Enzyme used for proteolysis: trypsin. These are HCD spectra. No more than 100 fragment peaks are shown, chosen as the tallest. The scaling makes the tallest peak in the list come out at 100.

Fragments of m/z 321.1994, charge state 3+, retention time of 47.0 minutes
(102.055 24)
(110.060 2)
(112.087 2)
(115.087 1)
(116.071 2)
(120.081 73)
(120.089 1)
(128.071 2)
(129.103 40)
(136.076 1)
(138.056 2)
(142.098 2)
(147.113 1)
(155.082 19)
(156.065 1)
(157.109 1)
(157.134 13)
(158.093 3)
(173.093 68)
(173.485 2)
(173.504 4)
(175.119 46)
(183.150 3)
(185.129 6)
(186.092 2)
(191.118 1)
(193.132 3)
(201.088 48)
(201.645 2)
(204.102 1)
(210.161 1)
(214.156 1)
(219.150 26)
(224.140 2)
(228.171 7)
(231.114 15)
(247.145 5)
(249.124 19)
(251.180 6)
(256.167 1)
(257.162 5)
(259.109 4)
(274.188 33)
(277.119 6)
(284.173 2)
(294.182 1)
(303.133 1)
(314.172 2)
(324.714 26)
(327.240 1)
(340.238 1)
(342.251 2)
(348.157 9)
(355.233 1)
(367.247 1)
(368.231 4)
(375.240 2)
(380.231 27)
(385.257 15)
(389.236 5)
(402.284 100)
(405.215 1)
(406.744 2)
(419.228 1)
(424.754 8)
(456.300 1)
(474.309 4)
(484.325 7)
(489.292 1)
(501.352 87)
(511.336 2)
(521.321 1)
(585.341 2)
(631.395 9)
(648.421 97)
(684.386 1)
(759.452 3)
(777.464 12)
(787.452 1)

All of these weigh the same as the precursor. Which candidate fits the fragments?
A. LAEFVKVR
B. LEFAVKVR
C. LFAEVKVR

Candidate A, LAEFVKVR. Matches (b and y ions) = 13 for A, 7 for B and 7 for C.

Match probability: 0.99
Matched peaks:
| m/z | ion |
|---|---|
| 102.055 | E immonium |
| 112.087 | R-NH3 immonium |
| 120.081 | F immonium |
| 157.109 | y1-H2O |
| 157.134 | a2 |
| 158.093 | y1-NH3 |
| 173.093 | internal-AE-CO |
| 175.119 | y1 |
| 185.129 | b2 |
| 193.132 | y3-NH3++ |
| 201.088 | internal-AE |
| 201.645 | y3++ |
| 219.150 | internal-FV-CO |
| 228.171 | internal-VK |
| 247.145 | internal-FV |
| 249.124 | internal-EF-CO |
| 251.180 | y4++ |
| 257.162 | y2-NH3 |
| 259.109 | internal-EF-H2O |
| 274.188 | y2 |
| 277.119 | internal-EF |
| 314.172 | b3 |
| 324.714 | y5++ |
| 327.240 | internal-VKV |
| 348.157 | internal-AEF |
| 375.240 | internal-FVK |
| 380.231 | y6-H2O++ |
| 385.257 | y3-NH3 |
| 389.236 | y6++ |
| 402.284 | y3 |
| 424.754 | y7++ |
| 474.309 | internal-FVKV |
| 484.325 | y4-NH3 |
| 501.352 | y4 |
| 631.395 | y5-NH3 |
| 648.421 | y5 |
| 759.452 | y6-H2O |
| 777.464 | y6 |